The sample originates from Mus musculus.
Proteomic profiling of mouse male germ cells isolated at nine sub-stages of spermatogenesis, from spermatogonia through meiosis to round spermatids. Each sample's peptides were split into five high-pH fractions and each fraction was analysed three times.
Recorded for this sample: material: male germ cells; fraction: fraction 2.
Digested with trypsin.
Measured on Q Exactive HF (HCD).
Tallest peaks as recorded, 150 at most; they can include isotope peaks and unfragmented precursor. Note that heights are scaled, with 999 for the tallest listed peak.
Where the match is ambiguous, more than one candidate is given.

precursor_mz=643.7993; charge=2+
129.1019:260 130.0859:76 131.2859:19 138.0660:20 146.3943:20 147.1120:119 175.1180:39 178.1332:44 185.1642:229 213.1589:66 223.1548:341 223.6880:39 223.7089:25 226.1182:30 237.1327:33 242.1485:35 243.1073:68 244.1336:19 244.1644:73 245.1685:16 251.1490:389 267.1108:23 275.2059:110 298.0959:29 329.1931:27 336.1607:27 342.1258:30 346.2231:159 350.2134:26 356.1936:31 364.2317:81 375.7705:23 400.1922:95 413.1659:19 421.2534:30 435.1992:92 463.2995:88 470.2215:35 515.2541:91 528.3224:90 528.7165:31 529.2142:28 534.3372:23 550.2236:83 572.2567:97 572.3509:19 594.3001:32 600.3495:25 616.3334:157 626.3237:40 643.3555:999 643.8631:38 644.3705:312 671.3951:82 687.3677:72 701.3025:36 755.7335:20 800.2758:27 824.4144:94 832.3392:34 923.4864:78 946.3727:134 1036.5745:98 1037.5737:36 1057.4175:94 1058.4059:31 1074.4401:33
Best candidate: VLQNMEHC[Carbamidomethyl]QK 0.99
Modified residues: carbamidomethylation on C8
Monoisotopic mass: 1285.5907 Da
Backbone bonds with an ion: 7 of 9
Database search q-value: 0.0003
Source protein: Protein SAAL1 (Saal1, Q9D2C2)
Neutral mass: 1285.584 Da
Order not fixed by the main ion series: V1-L2, C8-Q9
Ion assignments: y1-18 (129.1019), a2 (185.1642), y7 (946.3727), y1 (147.1120), y4 (572.2567), y8-17 (1057.4175), y3 (435.1992), y1-17 (130.0859), b2 (213.1589), y5 (701.3025), y6 (832.3392), y8 (1074.4401), y8-18^2+ (528.7165), LQN internal (356.1936), y8-18^2+ iso1 (529.2142)
Probably co-isolated: HLLVHAPEDKK/2 at m/z 643.86, with b2 (251.1490), y2 (275.2059), b3 (364.2317), b4 (463.2995), b6 (671.3951), y6 (687.3677), y8 (923.4864), y9 (1036.5745)